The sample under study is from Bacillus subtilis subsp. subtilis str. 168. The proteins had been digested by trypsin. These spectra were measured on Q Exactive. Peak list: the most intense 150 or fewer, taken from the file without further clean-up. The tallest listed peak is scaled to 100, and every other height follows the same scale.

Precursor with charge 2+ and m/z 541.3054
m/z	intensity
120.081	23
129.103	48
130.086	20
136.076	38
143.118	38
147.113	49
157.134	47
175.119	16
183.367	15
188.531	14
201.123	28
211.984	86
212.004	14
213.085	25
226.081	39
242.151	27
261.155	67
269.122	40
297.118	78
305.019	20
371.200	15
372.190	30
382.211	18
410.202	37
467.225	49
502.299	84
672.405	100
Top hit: (-17.03)-QNAIGILQNK, probability 99%
PTMs: cyclisation to pyroglutamate on the N-terminus
Calculated monoisotopic mass: 1080.5928 Da
Precursor error: +3.2 ppm
Share of listed intensity explained: 66%
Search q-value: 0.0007
Protein: Uncharacterized protein YqgB (yqgB, P54485)
Taxon: Bacillus subtilis
Residues the ladder does not order: Q1-N2, L7-Q8
Ions assigned: 672.405 y6, 502.299 y4, 297.118 b3, 261.155 y2, 147.113 y1, 467.225 b5, 129.103 y1-H2O, 269.122 a3, 226.081 b2, 410.202 b4, 372.190 y3-NH3, 242.151 LQ internal, 130.086 y1-NH3, 382.211 a4, 371.200 y3-H2O